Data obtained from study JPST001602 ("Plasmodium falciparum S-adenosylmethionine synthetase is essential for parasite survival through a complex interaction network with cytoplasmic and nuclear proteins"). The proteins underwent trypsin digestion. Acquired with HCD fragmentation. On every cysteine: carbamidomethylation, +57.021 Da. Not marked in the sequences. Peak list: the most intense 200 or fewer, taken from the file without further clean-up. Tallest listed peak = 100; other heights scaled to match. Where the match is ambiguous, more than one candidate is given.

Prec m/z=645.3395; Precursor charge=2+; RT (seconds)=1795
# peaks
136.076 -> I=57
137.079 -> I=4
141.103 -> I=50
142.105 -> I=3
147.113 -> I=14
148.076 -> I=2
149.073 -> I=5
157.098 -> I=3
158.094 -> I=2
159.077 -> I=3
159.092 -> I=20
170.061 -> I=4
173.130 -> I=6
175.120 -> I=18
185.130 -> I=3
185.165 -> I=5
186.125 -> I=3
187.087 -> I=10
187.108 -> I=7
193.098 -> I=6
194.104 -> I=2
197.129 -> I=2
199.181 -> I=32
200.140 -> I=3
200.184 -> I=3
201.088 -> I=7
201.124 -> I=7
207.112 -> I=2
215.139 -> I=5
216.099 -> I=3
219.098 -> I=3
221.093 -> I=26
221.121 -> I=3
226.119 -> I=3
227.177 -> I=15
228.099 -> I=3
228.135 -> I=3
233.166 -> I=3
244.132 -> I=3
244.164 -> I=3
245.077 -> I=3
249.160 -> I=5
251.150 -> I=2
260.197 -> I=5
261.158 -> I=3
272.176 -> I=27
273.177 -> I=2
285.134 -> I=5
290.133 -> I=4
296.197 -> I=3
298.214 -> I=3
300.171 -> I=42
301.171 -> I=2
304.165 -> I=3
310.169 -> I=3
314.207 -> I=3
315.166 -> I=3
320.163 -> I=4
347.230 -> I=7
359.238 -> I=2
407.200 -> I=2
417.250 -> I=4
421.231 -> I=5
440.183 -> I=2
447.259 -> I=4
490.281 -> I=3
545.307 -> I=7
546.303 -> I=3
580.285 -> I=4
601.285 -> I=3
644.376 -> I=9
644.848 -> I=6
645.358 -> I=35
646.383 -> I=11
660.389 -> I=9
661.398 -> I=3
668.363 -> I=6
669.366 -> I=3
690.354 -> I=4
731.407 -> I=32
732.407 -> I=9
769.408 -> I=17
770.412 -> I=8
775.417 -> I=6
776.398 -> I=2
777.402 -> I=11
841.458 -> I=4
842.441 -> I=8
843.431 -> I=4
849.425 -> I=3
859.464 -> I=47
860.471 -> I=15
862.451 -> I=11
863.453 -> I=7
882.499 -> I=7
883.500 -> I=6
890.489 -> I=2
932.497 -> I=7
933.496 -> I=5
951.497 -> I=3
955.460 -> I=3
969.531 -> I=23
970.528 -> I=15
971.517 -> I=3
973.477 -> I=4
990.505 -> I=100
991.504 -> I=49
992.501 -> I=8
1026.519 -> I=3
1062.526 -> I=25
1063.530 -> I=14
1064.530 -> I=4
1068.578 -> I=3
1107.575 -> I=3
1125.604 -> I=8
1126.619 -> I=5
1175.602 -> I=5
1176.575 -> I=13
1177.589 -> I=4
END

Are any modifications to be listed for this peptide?
No modification to report.

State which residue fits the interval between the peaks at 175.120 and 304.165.
A difference of 129.045 is observed; it matches glutamate (E), residue mass 129.043.

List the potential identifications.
{"IWMQSVQLER": "secure, 99%"}

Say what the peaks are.
158.094 is y(1)-NH3 | 159.092 is immonium W | 175.120 is y(1) | 272.176 is a(2) | 273.177 is a(2) iso1 | 300.171 is b(2) | 301.171 is b(2) iso1 | 304.165 is y(2) | 315.166 is internal QSV | 417.250 is y(3) | 421.231 is y(7)-H2O++ | 545.307 is y(4) | 580.285 is y(9)-NH3++ | 731.407 is y(6) | 732.407 is y(6) iso1 | 841.458 is y(7)-H2O | 842.441 is y(7)-NH3 | 859.464 is y(7) | 860.471 is y(7) iso1 | 973.477 is y(8)-NH3 | 990.505 is y(8) | 991.504 is y(8) iso1 | 992.501 is y(8) iso2 | 1176.575 is y(9)
Probable co-eluting peptide: ILAESDGIMIAR (2+, m/z 644.85): 227.177 is b(2) | 298.214 is b(3) | 490.281 is y(4) | 660.389 is y(6) | 775.417 is y(7) | 862.451 is y(8) | 1062.526 is y(10)